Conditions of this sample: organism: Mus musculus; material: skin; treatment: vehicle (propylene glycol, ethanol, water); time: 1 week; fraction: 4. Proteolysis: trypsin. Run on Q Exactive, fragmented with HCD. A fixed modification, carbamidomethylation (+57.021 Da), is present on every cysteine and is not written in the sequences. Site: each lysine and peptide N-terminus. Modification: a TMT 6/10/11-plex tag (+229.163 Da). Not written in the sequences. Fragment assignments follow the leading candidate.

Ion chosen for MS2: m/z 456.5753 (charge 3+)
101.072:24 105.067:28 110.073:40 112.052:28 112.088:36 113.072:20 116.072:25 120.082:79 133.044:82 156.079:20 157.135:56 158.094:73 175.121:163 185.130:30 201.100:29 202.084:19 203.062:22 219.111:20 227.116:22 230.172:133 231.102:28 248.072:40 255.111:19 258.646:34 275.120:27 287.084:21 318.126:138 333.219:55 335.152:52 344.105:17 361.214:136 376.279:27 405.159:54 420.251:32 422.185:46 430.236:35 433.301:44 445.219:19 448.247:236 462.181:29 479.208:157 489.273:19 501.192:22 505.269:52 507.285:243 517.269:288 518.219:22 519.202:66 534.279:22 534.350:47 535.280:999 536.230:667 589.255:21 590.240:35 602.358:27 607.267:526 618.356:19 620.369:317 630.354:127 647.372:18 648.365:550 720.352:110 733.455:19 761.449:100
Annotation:
y(1) +R 175.121
y(2) +C 335.152
y(3) +S 422.185
y(4) +G 479.208
y(5) +G 536.230
y(6) +A 607.267
y(7) +L 720.352
b(1) +M 361.214
b(2) +S 448.247
b(3) +S 535.280
b(4) +I 648.365
b(5) +L 761.449
y(1)-17 158.094
y(2)-17 318.126
y(3)-17 405.159
y(4)-17 462.181
y(4)-18(2+) 231.102
y(5)-18 518.219
y(5)-17 519.202
y(6)-18 589.255
y(6)-17 590.240
b(2)-18 430.236
b(3)-18 517.269
b(4)-18 630.354
a(1) 333.219
a(2) 420.251
a(3) 507.285
a(4) 620.369
a(5) 733.455
internal LA-28 157.135
internal LA 185.130
internal GGS 202.084
internal SC 248.072
Imm-R-17 112.088
Imm-C(cam) 133.044
intact tag 230.172
Rank 1: MSSILAGGSCR - 99%
Mods: only the fixed ones | Precursor error: +10.3 ppm | Intensity explained: 88% | Backbone bonds with an ion: 10 of 10 | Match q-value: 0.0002 | Precursor neutral mass: 1366.704 Da | Stretches of unproven order: none